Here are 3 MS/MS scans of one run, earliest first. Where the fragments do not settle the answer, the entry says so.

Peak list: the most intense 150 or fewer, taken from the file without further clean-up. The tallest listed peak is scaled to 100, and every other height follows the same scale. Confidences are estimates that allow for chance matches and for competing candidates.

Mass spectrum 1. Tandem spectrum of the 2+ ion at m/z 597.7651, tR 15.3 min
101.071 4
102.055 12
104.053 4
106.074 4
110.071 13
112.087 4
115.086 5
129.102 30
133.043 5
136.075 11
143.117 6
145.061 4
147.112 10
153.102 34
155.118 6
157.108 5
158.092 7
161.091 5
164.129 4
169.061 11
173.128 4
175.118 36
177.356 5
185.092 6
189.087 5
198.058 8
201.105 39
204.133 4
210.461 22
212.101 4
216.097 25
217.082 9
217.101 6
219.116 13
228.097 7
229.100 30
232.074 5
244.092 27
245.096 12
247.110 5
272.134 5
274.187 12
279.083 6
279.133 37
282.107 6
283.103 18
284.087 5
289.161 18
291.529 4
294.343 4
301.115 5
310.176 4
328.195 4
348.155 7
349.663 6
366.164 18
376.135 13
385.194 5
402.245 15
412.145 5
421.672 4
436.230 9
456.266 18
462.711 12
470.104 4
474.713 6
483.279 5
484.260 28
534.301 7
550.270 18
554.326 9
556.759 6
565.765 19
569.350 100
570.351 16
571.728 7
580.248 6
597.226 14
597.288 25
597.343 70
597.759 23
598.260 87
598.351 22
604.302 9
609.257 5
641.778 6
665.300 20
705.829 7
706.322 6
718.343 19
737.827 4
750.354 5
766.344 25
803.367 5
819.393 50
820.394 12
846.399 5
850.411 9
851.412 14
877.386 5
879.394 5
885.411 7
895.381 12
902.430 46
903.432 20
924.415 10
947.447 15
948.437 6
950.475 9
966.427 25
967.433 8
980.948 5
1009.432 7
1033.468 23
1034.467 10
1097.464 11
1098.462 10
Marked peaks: y(1) +R = 175.118, y(2) +N = 289.161, y(3) +L = 402.245, y(5) +SD = 604.302, y(6) +N = 718.343, y(7) +T = 819.393, y(8) +M(ox) = 966.427, y(9) +M = 1097.464, b(2) +PM = 229.100, b(3) +M(ox) = 376.135, y(1)-H2O = 157.108, y(1)-NH3 = 158.092, y(2)-NH3 = 272.134, y(8)-CH4SO = 902.430, y(8)-H2O^2 = 474.713, y(9)-CH4SO = 1033.468, a(2) = 201.105, prec-CH4SO^2 = 565.765, imm. M = 104.053, imm. R-NH3 = 112.087, y(7) isotope = 820.394, y(8)-CH4SO isotope = 903.432, y(8) isotope = 967.433, y(9)-CH4SO isotope = 1034.467, y(9) isotope = 1098.462
Matches:
1. PMM(ox)TNSDLNR [99%]

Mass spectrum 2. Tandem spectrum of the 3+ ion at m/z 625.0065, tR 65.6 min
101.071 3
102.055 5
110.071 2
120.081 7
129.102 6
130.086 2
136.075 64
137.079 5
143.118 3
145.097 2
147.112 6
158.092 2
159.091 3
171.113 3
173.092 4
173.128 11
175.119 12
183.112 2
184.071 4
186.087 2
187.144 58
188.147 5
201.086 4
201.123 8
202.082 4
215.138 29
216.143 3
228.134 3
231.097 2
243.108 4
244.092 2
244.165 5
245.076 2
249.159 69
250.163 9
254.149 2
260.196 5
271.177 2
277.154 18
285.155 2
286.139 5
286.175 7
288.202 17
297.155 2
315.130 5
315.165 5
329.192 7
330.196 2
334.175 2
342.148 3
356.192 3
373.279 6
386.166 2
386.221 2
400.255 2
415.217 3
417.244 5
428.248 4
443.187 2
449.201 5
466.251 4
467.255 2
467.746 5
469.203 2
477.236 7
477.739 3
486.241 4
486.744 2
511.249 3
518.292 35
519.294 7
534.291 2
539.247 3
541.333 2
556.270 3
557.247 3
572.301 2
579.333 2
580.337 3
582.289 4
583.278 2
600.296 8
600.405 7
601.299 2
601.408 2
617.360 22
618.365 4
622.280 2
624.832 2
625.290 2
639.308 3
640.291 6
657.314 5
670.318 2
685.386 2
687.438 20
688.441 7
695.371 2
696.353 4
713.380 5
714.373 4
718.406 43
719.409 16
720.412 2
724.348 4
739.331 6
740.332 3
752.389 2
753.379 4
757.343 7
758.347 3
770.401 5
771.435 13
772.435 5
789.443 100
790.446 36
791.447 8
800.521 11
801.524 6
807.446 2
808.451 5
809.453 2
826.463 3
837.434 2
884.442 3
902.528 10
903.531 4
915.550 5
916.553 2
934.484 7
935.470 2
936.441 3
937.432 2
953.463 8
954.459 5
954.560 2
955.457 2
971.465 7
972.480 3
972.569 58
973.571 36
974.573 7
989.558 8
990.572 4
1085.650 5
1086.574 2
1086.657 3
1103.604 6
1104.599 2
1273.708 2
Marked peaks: y(1) +R = 175.119, y(2) +L = 288.202, y(3) +E = 417.244, y(4) +T = 518.292, y(5) +V = 617.360, y(6) +T = 718.406, y(7) +A = 789.443, y(8) +I = 902.528, y(9) +S = 989.558, y(10) +N = 1103.604, y(12) +GL = 1273.708, b(2) +TL = 215.138, b(3) +A = 286.175, b(4) +E = 415.217, b(6) +NA = 600.296, b(7) +G = 657.314, b(8) +L = 770.401, b(9) +N = 884.442, y(1)-NH3 = 158.092, y(2)-NH3 = 271.177, y(7)-H2O = 771.435, y(7)-H2O^2 = 386.221, y(10)-NH3 = 1086.574, b(5)-H2O = 511.249, b(6)-H2O = 582.289, b(7)-H2O = 639.308, b(7)-NH3 = 640.291, b(8)-H2O = 752.389, b(8)-NH3 = 753.379, b(10)-H2O = 953.463, a(2) = 187.144, a(6) = 572.301, int(GL-CO) = 143.118, int(AT-CO) = 145.097, int(GL) = 171.113, int(AT) = 173.092, int(SI-CO) = 173.128, int(SI-H2O) = 183.112, int(NS-H2O) = 184.071, int(NA) = 186.087, int(AE) = 201.086, int(SI) = 201.123, int(NS) = 202.082, int(LN) = 228.134, int(TE) = 231.097, int(NAG) = 243.108, int(EN) = 244.092, int(GLN) = 285.155, int(LNS-H2O) = 297.155, int(AEN) = 315.130, int(LNS) = 315.165, int(NAGL) = 356.192, int(AENA) = 386.166, int(LNSI) = 428.248, imm. E = 102.055, a(2) isotope = 188.147, b(2) isotope = 216.143, y(4) isotope = 519.294, b(6) isotope = 601.299, y(5) isotope = 618.365, y(6) isotope = 719.409, y(6) 2nd isotope = 720.412, y(7)-H2O isotope = 772.435, y(7) isotope = 790.446, y(7) 2nd isotope = 791.447, y(8) isotope = 903.531, b(10)-H2O isotope = 954.459, b(10)-H2O 2nd isotope = 955.457, y(10) isotope = 1104.599
Matches:
1. TLAENAGLNSIATVTELR [99%]

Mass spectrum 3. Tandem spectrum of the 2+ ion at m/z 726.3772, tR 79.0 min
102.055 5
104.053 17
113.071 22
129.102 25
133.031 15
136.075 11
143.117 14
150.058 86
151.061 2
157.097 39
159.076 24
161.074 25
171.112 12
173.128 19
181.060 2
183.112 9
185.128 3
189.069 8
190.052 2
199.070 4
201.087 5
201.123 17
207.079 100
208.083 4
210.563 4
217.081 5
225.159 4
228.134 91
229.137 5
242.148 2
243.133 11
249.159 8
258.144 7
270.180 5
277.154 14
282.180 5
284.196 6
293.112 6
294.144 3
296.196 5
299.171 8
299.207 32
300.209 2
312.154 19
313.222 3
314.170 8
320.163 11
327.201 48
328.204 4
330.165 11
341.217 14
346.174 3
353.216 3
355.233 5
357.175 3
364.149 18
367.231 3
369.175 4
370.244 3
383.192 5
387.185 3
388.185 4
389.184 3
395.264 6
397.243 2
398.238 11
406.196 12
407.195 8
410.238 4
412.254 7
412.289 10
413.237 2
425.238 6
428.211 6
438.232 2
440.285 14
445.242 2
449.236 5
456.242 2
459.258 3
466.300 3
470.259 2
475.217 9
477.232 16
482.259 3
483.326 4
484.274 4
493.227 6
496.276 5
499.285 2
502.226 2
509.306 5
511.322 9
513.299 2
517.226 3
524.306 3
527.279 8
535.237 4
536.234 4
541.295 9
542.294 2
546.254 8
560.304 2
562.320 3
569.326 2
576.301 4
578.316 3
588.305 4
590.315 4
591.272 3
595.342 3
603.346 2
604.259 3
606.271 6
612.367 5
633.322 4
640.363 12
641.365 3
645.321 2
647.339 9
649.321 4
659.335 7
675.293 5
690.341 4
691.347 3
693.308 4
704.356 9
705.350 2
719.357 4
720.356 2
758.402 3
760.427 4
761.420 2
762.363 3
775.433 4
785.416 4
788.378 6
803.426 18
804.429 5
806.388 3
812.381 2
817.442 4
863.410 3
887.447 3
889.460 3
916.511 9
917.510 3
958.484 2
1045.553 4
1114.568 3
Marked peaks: -
Matches: no reliable match

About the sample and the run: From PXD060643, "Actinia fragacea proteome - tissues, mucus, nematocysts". Sample from Actinia fragacea. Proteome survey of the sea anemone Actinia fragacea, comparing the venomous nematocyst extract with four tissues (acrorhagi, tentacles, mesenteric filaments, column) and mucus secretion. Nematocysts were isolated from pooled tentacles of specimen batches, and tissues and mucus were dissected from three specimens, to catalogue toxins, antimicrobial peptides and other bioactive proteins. The sample: material: nematocysts; extract: SDT buffer protein extract, trypsin digest. Proteins were digested with trypsin. These spectra were measured on Q Exactive HF.